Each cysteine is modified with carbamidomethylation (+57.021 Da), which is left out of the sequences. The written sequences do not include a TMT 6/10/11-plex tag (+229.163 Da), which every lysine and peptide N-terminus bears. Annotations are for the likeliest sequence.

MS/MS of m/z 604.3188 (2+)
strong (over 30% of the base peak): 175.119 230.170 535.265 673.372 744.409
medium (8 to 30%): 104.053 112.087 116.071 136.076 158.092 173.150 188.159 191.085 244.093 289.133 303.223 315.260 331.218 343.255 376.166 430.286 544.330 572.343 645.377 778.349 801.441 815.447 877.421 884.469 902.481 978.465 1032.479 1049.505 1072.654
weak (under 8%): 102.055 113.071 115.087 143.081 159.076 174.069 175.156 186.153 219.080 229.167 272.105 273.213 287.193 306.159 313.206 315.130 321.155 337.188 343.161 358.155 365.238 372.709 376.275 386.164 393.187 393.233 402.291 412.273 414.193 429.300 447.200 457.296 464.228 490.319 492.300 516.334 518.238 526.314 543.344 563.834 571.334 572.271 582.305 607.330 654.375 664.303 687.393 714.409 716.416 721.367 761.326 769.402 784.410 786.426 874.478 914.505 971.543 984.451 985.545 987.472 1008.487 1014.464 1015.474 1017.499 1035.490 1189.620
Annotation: [(175.119, "y1"), (306.159, "y2"), (393.187, "y3"), (464.228, "y4"), (535.265, "y5"), (664.303, "y6"), (778.349, "y7"), (877.421, "y8"), (331.218, "b1"), (430.286, "b2"), (544.330, "b3"), (673.372, "b4"), (744.409, "b5"), (815.447, "b6"), (902.481, "b7"), (158.092, "y1-NH3"), (289.133, "y2-NH3"), (376.166, "y3-NH3"), (447.200, "y4-NH3"), (518.238, "y5-NH3"), (761.326, "y7-NH3"), (412.273, "b2-H2O"), (526.314, "b3-H2O"), (884.469, "b7-H2O"), (303.223, "a1"), (402.291, "a2"), (516.334, "a3"), (645.377, "a4"), (716.416, "a5"), (874.478, "a7"), (115.087, "int AA-CO"), (143.081, "int AA"), (159.076, "int AS"), (191.085, "int SM-CO"), (219.080, "int SM"), (244.093, "int NE"), (315.130, "int NEA"), (343.161, "int VNE"), (386.164, "int NEAA"), (102.055, "imm(E)"), (104.053, "imm(M)"), (112.087, "imm(R-NH3)"), (230.170, "intact tag")]
Candidate sequences:
1. TVNEAASMR: confident
Mods: only the fixed ones; Chemical formula: C46[13C]4H87N14[15N]O17S; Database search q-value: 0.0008; Source protein: Insulin-like growth factor 1 receptor (IGF1R, P08069); Residues whose order the peaks leave open: none

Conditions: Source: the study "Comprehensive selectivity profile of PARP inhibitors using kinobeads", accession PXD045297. The material is from Homo sapiens. Digest: trypsin.